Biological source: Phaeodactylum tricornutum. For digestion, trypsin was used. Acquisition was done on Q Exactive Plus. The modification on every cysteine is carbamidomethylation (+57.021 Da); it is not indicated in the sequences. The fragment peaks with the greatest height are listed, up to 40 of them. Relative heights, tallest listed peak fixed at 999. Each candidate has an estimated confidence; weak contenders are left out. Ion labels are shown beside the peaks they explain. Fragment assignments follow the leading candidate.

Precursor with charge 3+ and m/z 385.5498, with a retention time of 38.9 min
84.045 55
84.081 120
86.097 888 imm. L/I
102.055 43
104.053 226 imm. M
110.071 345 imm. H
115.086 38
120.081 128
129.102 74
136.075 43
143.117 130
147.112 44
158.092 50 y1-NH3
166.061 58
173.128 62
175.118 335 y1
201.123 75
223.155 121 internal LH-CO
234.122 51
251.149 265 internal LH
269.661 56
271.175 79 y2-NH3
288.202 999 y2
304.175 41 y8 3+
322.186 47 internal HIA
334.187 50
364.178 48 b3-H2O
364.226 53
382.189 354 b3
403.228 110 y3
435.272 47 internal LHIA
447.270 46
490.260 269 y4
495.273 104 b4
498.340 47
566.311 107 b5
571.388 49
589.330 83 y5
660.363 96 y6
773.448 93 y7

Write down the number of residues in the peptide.
Residue count: 10.

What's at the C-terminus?
That is arginine (R).

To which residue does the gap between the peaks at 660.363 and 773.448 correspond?
The spacing of 113.085 matches leucine or isoleucine (L/I), whose residue mass is 113.084.

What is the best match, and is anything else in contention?
* MLHIAVSDLR | 0.99